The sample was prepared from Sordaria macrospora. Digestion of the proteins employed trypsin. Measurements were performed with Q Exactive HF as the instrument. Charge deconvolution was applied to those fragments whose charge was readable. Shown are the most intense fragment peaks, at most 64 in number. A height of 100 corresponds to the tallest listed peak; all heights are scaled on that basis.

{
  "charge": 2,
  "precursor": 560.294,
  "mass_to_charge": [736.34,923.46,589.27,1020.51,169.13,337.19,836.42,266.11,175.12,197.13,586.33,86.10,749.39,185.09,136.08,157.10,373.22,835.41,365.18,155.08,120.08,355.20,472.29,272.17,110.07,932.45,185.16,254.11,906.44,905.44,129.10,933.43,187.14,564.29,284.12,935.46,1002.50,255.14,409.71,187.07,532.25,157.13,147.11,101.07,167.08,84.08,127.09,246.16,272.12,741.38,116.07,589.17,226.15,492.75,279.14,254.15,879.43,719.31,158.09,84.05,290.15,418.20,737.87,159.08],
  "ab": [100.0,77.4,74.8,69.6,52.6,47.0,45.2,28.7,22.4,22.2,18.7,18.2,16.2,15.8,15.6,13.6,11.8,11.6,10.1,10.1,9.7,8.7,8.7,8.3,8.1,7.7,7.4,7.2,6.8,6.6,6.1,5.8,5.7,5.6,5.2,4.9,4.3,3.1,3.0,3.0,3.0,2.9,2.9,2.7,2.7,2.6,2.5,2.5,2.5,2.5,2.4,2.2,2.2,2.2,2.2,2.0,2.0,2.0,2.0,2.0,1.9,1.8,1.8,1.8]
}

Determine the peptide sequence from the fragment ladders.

Precursor (2+) at m/z 560.294: neutral mass 1118.573 Da.

The y ladder begins at 19.018 (water plus a proton) and is read from the C-terminus:
y1 175.12: +156.10 = R
y2 272.17: +97.05 = P
y3 373.22: +101.05 = T
y4 472.29: +99.07 = V
y5 586.33: +114.04 = N
y6 749.39: +163.06 = Y
y7 836.42: +87.03 = S
y8 923.46: +87.04 = S
y9 1020.51: +97.05 = P
Difference between MH+ and the last y ion: 99.07 = V

With a calculated mass of 1118.572 Da, VPSSYNVTPR is the matched peptide.

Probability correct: 99%
Labelled peaks:
  175.12 y1
  272.17 y2
  373.22 y3
  472.29 y4
  586.33 y5
  749.39 y6
  836.42 y7
  923.46 y8
  1020.51 y9
  197.13 b2
  158.09 y1-NH3
  255.14 y2-NH3
  409.71 y7-H2O(2+)
  905.44 y8-H2O
  906.44 y8-NH3
  1002.50 y9-H2O
  169.13 a2
  157.10 PS-CO internal
  167.08 PS-H2O internal
  185.09 PS internal
  254.11 PSS-H2O internal
  272.12 PSS internal
  136.08 immonium Y